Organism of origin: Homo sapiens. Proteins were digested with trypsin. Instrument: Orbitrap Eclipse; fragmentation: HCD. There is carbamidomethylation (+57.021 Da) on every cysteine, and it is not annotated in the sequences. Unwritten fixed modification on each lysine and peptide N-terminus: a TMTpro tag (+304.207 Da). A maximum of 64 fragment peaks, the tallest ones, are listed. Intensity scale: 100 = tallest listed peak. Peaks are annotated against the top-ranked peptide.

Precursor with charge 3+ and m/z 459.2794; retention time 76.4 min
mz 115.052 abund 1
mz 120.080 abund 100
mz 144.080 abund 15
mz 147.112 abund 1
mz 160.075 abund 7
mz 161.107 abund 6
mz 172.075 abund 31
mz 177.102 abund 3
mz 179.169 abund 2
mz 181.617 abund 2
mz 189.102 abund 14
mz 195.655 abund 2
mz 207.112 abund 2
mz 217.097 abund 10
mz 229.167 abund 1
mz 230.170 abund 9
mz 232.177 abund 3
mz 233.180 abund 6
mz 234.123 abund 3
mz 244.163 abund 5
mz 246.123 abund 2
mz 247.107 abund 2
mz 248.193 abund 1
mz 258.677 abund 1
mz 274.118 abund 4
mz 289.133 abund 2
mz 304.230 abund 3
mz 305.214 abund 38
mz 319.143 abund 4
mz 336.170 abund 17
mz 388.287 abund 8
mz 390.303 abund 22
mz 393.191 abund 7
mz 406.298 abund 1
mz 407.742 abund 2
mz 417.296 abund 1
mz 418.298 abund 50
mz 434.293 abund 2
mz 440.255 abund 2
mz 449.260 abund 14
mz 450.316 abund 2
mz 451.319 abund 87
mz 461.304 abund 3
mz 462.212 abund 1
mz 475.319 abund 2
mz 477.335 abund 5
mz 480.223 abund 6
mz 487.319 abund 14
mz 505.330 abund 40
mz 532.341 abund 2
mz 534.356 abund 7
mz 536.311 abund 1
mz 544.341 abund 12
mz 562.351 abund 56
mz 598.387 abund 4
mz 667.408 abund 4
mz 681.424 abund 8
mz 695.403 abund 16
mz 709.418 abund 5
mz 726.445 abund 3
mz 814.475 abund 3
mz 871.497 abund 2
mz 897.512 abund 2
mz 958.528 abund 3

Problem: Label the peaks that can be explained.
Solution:
mz,ion
451.319,y1
598.387,y2
667.408,y3
814.475,y4
407.742,y4^2
871.497,y5
958.528,y6
418.298,b1
505.330,b2
562.351,b3
709.418,b4
434.293,y1-NH3
487.319,b2-H2O
544.341,b3-H2O
390.303,a1
477.335,a2
534.356,a3
681.424,a4
189.102,FS[-18.0106]-CO internal
217.097,FS[-18.0106] internal
274.118,GFS[-18.0106] internal
120.080,imm(F)
305.214,tag ion

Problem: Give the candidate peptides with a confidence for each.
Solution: LSGFS[-18.0106]FK
Conf.: 0.90
Runners-up: -

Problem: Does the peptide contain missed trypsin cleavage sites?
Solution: No missed sites.

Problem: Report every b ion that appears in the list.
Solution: b1, b2, b3 and b4.

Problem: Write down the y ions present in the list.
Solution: y1, y2, y3, y4, y5 and y6.